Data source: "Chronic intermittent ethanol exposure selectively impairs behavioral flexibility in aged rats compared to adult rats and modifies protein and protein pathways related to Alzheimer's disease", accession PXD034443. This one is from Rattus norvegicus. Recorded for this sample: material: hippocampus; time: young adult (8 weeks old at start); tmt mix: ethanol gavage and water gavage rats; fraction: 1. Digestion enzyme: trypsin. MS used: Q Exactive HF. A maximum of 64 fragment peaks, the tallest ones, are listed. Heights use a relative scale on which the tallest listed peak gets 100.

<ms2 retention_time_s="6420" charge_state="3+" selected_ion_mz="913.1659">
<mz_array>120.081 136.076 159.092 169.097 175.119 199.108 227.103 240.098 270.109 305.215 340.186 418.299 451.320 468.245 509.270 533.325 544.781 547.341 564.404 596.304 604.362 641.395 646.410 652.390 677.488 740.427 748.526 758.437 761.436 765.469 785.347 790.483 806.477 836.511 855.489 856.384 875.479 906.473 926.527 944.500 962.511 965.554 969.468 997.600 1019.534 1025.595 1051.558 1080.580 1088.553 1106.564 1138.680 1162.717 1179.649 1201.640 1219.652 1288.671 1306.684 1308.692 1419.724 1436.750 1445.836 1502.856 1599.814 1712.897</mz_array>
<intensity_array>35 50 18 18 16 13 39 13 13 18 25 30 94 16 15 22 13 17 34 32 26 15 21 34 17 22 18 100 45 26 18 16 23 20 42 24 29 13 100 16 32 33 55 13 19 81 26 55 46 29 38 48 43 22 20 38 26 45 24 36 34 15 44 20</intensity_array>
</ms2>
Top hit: (tmtpro)-LEGPGPAVLYQEVDEAIHQLVR [99%]
Observed mass: 2736.476 Da
Ions assigned: y(1) = 175.119, y(5) = 652.390, y(6) = 765.469, y(7) = 836.511, y(8) = 965.554, y(9) = 1080.580, y(10) = 1179.649, y(11) = 1308.692, y(12) = 1436.750, y(13) = 1599.814, y(14) = 1712.897, b(1) = 418.299, b(2) = 547.341, b(3) = 604.362, b(5) = 758.437, b(6) = 855.489, b(7) = 926.527, b(8) = 1025.595, b(9) = 1138.680, y(12)-NH3 = 1419.724, b(5)-H2O = 740.427, a(8) = 997.600, int PA = 169.097, Imm-Y = 136.076, cleaved tag = 305.215